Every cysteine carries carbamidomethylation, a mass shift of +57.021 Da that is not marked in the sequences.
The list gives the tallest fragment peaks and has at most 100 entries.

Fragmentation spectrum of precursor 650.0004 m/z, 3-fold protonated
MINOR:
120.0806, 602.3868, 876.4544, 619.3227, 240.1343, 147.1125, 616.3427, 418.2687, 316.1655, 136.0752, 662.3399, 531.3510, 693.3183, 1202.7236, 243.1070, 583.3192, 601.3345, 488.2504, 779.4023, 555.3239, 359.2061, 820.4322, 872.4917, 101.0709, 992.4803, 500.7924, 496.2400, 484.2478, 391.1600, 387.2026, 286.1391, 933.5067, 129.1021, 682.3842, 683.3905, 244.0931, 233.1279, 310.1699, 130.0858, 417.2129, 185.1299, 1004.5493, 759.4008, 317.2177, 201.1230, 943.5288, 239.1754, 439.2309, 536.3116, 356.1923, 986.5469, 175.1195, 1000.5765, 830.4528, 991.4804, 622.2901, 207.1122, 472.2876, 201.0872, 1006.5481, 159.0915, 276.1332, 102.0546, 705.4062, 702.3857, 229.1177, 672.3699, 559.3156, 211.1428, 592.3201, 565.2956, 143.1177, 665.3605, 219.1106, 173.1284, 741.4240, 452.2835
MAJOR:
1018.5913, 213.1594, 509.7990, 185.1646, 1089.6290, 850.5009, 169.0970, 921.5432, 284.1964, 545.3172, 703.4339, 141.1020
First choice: NQLQVVFQDPYGSLSPR
Match confidence: 0.90
Modified residues: none
Chemical formula: C87H134N24O27
Theoretical neutral mass: 1946.9850 Da
Precursor error: -2.9 ppm
Precursor neutral mass: 1946.979 Da
Matched peaks:
175.1195,y1 +R
359.2061,y3 +SP
472.2876,y4 +L
559.3156,y5 +S
616.3427,y6 +G
779.4023,y7 +Y
876.4544,y8 +P
991.4804,y9 +D
496.2400,y9^2
243.1070,b2 +NQ
356.1923,b3 +L
484.2478,b4 +Q
583.3192,b5 +V
682.3842,b6 +V
665.3605,b6-17
555.3239,a5
101.0709,immonium Q
120.0806,immonium F
136.0752,immonium Y

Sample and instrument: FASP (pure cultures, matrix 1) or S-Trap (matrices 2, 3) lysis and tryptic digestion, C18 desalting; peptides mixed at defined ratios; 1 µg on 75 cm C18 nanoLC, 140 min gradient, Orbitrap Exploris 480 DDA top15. The protease here was trypsin. Data were collected with HCD fragmentation on Orbitrap Exploris 480.